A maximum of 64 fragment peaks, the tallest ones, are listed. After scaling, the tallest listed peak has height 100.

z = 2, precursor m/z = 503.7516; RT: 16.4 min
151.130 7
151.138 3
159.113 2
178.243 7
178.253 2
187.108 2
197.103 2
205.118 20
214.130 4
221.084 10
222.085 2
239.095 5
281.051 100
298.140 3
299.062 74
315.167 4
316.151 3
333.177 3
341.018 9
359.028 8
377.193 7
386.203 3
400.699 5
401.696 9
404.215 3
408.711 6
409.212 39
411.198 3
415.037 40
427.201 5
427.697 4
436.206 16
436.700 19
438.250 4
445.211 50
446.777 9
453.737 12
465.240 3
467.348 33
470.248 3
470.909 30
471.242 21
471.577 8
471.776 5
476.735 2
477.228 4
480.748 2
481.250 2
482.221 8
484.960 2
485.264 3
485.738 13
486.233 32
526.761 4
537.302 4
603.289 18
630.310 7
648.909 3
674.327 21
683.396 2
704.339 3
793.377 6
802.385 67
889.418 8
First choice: GRYPEAQSV, probability 99%
Formula: C43H67N13O15
Calculated monoisotopic mass: 1005.4880 Da
Error: +0.7 ppm
Species: Homo sapiens
Order not shown by the fragments: G1-R2, P4-E5
Assigned peaks: b7 802.39 | b8 2+ 445.21 | b6 674.33 | y2 205.12 | b8-NH3 2+ 436.70 | b5 603.29 | b8-H2O 2+ 436.21 | b7 2+ 401.70 | b8 889.42 | b3 377.19 | y6 630.31 | y7 793.38 | b2 214.13 | y3-H2O 315.17 | y3 333.18 | y3-NH3 316.15 | y4-H2O 386.20 | int PEA 298.14 | y4 404.22 | y2-H2O 187.11 | b2-NH3 197.10

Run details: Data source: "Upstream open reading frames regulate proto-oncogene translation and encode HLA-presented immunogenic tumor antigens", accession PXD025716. The sample comes from Homo sapiens. Recorded for this sample: material: CD34-enriched hematopoietic progenitor cells from mobilized blood; clinical group: benign (no hematological malignancy); extract: HLA class I peptides (W6/32 immunoaffinity); method: nano-LC-MS/MS, Orbitrap Fusion Lumos, CID, positive. Proteolytic digestion was not part of the sample preparation. Tandem mass spectra were obtained by CID.